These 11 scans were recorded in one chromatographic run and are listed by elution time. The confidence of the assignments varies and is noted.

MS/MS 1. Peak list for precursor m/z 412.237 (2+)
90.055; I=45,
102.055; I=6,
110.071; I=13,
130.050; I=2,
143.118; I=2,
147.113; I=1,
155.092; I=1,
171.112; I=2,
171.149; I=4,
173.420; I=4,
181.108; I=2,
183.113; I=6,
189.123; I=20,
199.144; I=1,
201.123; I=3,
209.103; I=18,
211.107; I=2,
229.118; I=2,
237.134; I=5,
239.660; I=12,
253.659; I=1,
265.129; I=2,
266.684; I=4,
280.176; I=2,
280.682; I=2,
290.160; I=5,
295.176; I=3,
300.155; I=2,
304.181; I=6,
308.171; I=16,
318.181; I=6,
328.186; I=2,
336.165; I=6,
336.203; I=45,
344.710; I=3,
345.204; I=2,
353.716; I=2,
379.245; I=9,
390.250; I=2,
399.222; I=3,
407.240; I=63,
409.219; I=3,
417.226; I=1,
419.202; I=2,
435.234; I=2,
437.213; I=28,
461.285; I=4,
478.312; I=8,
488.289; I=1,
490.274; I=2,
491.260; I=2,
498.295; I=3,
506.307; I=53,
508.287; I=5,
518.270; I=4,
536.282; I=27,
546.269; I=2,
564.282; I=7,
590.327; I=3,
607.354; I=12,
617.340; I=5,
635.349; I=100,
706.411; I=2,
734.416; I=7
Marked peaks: y1 at 90.055; immonium E at 102.055; immonium H at 110.071; y2-H2O at 171.112; a2 at 171.149; internal HA-CO at 181.108; y2 at 189.123; b2 at 199.144; internal VE-CO at 201.123; internal HA at 209.103; internal VE-H2O at 211.107; internal VE at 229.118; internal VH at 237.134; b5 2+ at 253.659; y3-H2O at 300.155; internal VHA at 308.171; b6 2+ at 318.181; internal VEV at 328.186; b3 at 336.203; a4 at 379.245; y4-H2O at 399.222; b4 at 407.240; internal HAVE at 437.213; a5 at 478.312; b5 at 506.307; a6 at 607.354; b6-H2O at 617.340; b6 at 635.349; b7 at 734.416
Shortlist:
* VVHAVEVA - 0.99

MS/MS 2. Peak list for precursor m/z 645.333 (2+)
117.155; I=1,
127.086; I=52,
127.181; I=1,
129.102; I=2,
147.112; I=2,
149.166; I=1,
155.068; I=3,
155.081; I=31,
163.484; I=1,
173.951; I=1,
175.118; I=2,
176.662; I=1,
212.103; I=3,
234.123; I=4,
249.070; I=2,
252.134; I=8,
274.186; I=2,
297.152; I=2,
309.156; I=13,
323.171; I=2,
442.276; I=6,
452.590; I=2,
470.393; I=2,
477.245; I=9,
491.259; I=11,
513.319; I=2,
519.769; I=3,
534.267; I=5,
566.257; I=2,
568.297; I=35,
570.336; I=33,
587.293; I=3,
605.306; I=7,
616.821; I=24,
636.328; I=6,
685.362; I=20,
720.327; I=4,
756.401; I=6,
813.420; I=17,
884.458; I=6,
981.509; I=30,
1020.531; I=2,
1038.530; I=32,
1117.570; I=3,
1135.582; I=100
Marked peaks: a2 at 127.086; b2 at 155.081; y1 at 175.118; b3-H2O at 234.123; b3 at 252.134; b4 at 309.156; internal PGPA at 323.171; y4 at 442.276; b6 at 477.245; y11 2+ at 491.259; y12 2+ at 519.769; b7 at 534.267; y13 2+ at 568.297; y6 at 570.336; b8-H2O at 587.293; b8 at 605.306; y14 2+ at 616.821; parent-H2O 2+ at 636.328; y7 at 685.362; b9 at 720.327; y8 at 756.401; y9 at 813.420; y10 at 884.458; y11 at 981.509; y12 at 1038.530; y13 at 1135.582
Shortlist:
* GPPGPAGAN[Deamidated]GAPGLR - 0.99

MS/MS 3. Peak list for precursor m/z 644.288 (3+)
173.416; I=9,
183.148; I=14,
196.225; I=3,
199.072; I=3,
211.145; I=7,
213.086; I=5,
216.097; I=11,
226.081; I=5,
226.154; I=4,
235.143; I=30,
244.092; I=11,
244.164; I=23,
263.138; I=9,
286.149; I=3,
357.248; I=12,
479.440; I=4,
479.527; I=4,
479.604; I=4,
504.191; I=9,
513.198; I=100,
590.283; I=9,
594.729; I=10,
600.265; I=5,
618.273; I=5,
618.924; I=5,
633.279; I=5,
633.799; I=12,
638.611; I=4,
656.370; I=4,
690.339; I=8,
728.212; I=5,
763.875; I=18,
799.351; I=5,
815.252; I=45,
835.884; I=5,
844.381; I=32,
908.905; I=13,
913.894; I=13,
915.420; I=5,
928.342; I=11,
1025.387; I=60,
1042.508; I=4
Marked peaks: a2 at 216.097; b2-H2O at 226.081; y2-H2O at 226.154; b2 at 244.092; y2 at 244.164; y3 at 357.248; y10 2+ at 590.283; y11 2+ at 633.799; parent-NH3 3+ at 638.611; y12 2+ at 690.339; y13 2+ at 763.875; y14 2+ at 844.381; y15 2+ at 908.905; y9 at 1042.508
Shortlist:
* NEC[Carboxymethyl]FLSHK[Formyl]DDSPDLPK - 0.70
* NEC[Carboxymethyl]FLSHKDDS[Formyl]PDLPK - 0.15
* other - 0.15
These differ only in where the modification sits.

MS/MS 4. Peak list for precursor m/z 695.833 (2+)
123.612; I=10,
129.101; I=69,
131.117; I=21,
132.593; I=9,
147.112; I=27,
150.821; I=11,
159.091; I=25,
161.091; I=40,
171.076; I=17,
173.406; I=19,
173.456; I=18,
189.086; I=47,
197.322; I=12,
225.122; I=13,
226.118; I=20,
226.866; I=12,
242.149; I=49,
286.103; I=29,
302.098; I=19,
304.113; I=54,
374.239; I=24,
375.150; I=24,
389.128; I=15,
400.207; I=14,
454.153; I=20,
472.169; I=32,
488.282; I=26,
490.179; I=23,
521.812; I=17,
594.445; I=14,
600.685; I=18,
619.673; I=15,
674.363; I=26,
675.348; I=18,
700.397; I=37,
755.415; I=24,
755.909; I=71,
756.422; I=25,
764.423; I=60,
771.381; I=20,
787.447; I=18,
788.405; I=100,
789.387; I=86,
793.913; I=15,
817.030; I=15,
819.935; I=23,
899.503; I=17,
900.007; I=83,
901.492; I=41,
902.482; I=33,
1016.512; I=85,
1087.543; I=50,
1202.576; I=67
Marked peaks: y1-H2O at 129.101; y1 at 147.112; immonium W at 159.091; a2 at 161.091; b2-H2O at 171.076; b2 at 189.086; b3-H2O at 286.103; internal DAN[Deamidated] at 302.098; b3 at 304.113; y3 at 374.239; b4 at 375.150; internal SDAN[Deamidated] at 389.128; b5-H2O at 472.169; y4 at 488.282; b5 at 490.179; y5 at 674.363; y6-NH3 at 771.381; y6 at 788.405; y7 at 901.492; y8 at 1016.512; y9 at 1087.543; y10 at 1202.576
Shortlist:
* TSDAN[Deamidated]INWNNLK - 0.95

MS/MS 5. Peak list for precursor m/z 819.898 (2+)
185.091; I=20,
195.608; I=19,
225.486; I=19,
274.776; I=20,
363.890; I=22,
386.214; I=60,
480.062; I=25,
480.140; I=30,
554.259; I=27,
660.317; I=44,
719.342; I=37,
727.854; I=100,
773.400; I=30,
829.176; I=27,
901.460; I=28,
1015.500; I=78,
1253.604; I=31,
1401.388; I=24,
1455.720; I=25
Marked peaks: b2 at 185.091; y3 at 386.214; internal PDNLN at 554.259; y5 at 660.317; y12-NH3 2+ at 719.342; y12 2+ at 727.854; y6 at 773.400; y7 at 901.460; y8 at 1015.500; b11 at 1253.604
Shortlist:
* PSPDNLNQIC[Carboxymethyl]LPNR - 0.90

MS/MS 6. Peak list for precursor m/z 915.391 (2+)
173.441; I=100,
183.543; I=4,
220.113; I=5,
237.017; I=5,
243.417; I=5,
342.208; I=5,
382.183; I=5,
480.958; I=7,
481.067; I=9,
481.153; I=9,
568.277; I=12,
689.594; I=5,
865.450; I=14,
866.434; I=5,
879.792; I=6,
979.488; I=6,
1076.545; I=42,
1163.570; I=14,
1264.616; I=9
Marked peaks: y4 at 568.277; y7 at 865.450; y8 at 979.488; y9 at 1076.545; y10 at 1163.570; y11 at 1264.616
Shortlist:
* VGSC[Carboxymethyl]C[Carboxymethyl]TSPNPTVC[Carboxymethyl]FLK - 0.90

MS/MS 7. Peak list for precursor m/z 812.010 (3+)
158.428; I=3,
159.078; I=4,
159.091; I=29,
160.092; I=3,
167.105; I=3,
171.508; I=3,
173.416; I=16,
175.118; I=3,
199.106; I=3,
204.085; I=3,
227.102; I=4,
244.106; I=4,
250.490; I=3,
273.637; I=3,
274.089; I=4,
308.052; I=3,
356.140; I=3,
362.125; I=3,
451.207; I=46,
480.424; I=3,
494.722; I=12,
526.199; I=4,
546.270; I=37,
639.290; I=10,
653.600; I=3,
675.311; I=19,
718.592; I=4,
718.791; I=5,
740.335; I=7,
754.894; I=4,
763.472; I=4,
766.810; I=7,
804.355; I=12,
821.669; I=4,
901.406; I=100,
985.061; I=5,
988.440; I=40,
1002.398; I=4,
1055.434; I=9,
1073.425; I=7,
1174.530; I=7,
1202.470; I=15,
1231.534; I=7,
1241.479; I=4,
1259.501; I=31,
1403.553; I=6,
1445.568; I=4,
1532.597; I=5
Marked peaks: no assignments
Shortlist: not identified

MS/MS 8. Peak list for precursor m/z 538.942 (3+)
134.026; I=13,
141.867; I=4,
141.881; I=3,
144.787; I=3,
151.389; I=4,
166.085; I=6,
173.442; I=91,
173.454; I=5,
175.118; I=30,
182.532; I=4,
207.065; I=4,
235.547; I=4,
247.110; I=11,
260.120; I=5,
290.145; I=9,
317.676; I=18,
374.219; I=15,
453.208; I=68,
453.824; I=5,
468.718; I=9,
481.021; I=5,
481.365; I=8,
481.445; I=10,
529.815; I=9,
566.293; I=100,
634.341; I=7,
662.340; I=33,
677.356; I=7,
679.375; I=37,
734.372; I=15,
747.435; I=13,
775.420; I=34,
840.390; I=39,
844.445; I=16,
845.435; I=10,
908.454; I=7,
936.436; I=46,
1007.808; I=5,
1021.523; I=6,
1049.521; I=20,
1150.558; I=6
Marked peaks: y1 at 175.118; y2 at 290.145; y3 at 453.208; b7 2+ at 468.718; y4 at 566.293; a5 at 634.341; b5 at 662.340; y10 2+ at 677.356; y5 at 679.375; y11 2+ at 734.372; b6 at 775.420; y6 at 840.390; b7 at 936.436; a8 at 1021.523; b8 at 1049.521
Shortlist:
* FNRPFLC[Carboxymethyl]ILYDR - 0.99

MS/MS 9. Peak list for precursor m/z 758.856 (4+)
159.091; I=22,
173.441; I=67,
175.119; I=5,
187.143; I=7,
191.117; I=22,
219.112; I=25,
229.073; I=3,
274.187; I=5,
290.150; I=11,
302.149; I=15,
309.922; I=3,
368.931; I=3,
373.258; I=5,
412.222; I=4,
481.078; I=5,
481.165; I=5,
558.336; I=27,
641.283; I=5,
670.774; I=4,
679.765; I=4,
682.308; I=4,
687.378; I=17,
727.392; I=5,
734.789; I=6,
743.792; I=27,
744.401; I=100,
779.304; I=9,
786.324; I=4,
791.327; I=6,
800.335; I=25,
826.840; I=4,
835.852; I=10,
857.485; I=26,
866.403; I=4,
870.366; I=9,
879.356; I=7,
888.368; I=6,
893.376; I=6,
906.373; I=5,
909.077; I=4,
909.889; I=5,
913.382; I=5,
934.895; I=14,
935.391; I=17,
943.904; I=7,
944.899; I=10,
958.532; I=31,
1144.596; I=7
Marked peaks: immonium W at 159.091; y1 at 175.119; a2 at 191.117; b2 at 219.112; y2 at 274.187; b3 at 290.150; y3 at 373.258; y5 at 558.336; y6 at 687.378; y7 at 744.401; y8 at 857.485; y15 2+ at 866.403; b18-H2O 2+ at 879.356; b18 2+ at 888.368; b19 2+ at 944.899; y9 at 958.532; y10 at 1144.596
Shortlist:
* AFAPGTGVGGDSHFDDDELWTLGEGQVVR - 0.90

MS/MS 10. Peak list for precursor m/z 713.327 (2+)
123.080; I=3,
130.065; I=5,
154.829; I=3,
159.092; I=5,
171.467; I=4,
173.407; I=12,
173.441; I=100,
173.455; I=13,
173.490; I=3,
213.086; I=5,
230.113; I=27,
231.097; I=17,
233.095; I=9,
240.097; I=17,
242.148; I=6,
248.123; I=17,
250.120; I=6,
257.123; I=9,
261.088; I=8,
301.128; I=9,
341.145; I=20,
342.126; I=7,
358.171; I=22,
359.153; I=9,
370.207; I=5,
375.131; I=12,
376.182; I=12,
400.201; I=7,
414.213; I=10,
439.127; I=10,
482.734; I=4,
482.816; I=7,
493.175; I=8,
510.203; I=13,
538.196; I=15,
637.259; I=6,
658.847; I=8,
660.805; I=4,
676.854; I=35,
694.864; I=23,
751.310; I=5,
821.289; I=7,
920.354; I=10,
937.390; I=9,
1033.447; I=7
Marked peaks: immonium W at 159.092; y2-H2O at 230.113; y2-NH3 at 231.097; a2 at 233.095; y2 at 248.123; b2 at 261.088; y3-H2O at 358.171; y3-NH3 at 359.153; internal IQQ at 370.207; b3 at 375.131; y3 at 376.182; internal NWI at 414.213; internal C[Carboxymethyl]NY at 439.127; a4 at 510.203; b4 at 538.196; b5 at 637.259; b6 at 751.310; b7-NH3 at 920.354; b7 at 937.390; b8-NH3 at 1033.447
Shortlist:
* VC[Carboxymethyl]NYVNWIQQT - 0.99

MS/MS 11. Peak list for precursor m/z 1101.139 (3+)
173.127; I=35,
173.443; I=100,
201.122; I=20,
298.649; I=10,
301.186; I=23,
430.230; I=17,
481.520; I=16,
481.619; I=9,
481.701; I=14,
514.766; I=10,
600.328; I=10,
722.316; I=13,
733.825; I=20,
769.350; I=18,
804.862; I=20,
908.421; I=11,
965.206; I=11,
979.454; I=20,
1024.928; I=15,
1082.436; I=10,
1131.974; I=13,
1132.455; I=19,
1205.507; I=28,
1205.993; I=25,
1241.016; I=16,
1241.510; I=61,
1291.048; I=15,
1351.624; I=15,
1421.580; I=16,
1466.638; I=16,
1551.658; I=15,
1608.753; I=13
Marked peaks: a2 at 173.127; b2 at 201.122; y3 at 301.186; y4 at 430.230; y6 at 600.328; b6 at 722.316; y13 2+ at 733.825; y14 2+ at 769.350; y15 2+ at 804.862; y8 at 908.421; y9 at 979.454; y18 2+ at 1024.928; y19 2+ at 1082.436; y20 2+ at 1131.974; y21 2+ at 1205.507; y22 2+ at 1241.016; y12 at 1351.624; y13 at 1466.638; y15 at 1608.753
Shortlist:
* TVMENFVAFVDKC[Trioxidation]C[Carboxymethyl]AADDKEAC[Carboxymethyl]FAVEGPK - 0.75
* other - 0.25

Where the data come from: Sample from Homo sapiens. Conditioned medium concentrated on 3 kDa filters, protein quantified by Bradford, trypsin digestion; label-free LC-MS/MS on Ultimate 3000 HPLC with Orbitrap Fusion; Mascot search against human SwissProt. Sample conditions: strain: adipose-derived mesenchymal stromal cells; material: conditioned medium; treatment: none (resting); extract: proteins retained on 3 kDa filter. enzyme=trypsin. Spectra from Orbitrap Fusion.